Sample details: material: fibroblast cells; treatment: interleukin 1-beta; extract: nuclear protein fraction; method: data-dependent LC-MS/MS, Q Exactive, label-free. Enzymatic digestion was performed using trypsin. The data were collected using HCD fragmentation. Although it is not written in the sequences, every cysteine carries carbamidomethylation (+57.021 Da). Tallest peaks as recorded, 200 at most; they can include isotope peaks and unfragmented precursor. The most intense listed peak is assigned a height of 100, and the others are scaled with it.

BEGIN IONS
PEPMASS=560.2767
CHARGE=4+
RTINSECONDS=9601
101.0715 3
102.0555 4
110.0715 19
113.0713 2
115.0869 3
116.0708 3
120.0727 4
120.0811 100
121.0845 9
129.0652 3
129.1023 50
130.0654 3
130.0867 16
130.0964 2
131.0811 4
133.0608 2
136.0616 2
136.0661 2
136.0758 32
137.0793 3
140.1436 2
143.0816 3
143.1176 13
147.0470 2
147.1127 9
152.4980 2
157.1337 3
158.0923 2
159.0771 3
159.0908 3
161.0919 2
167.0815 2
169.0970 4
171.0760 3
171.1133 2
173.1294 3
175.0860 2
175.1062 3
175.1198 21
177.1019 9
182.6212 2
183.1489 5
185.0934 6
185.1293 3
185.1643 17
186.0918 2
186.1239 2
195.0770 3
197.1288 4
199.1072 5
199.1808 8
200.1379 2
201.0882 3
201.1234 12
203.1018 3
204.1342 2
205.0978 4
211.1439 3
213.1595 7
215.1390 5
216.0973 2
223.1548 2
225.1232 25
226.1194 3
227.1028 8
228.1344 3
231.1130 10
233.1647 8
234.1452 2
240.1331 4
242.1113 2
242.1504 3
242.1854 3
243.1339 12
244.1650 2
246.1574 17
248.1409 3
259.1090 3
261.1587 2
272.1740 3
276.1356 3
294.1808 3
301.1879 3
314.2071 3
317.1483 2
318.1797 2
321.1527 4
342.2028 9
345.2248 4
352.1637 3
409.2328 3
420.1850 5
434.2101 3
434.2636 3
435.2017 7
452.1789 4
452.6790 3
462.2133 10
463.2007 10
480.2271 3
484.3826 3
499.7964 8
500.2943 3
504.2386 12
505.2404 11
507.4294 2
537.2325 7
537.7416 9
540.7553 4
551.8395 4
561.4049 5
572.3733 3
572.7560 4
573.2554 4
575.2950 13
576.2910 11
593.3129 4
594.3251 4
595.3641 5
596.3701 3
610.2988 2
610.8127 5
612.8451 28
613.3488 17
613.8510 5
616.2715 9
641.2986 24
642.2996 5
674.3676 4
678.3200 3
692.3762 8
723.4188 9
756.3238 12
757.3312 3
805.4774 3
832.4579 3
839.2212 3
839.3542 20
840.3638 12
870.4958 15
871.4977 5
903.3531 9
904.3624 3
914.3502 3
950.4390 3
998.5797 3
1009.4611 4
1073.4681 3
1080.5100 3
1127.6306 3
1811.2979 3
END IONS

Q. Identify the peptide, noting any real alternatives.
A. QFGFIVLTTSAGIM[+15.9949]DHEEAR
Match confidence: 99%
Other candidates: -

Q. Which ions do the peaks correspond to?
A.
101.0715  a1
102.0555  Imm-E
110.0715  Imm-H
120.0811  Imm-F
121.0845  Imm-F+i
158.0923  y1-NH3
175.1198  y1
216.0973  internal-SAG
242.1504  internal-AGI
246.1574  y2
248.1409  a2
259.1090  b2-NH3
276.1356  b2
314.2071  internal-VLT
318.1797  internal-GFI
321.1527  y5(2+)
352.1637  internal-FGF
420.1850  y7-CH4SO(2+)
452.1789  y7(2+)
452.6790  y7(2+)+i
462.2133  b4-H2O
463.2007  b4-NH3
480.2271  b4
504.2386  y4
505.2404  y9-CH4SO(2+)
537.2325  y9(2+)
540.7553  y10-CH4SO(2+)
572.7560  y10(2+)
573.2554  y10(2+)+i
575.2950  b5-H2O
576.2910  b5-NH3
593.3129  b5
616.2715  y11(2+)
641.2986  y5
642.2996  y5+i
674.3676  b6-H2O
692.3762  b6
756.3238  y6
757.3312  y6+i
903.3531  y7
904.3624  y7+i
1073.4681  y9
1080.5100  y10-CH4SO

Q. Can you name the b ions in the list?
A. b2, b4, b5 and b6.

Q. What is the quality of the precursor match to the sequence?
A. Calculation gives m/z 560.2769, hence an error of -0.4 ppm.

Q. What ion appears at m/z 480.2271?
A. The identity of the m/z 480.2271 peak is b4: the first 4 residues (QFGF), charge 1+.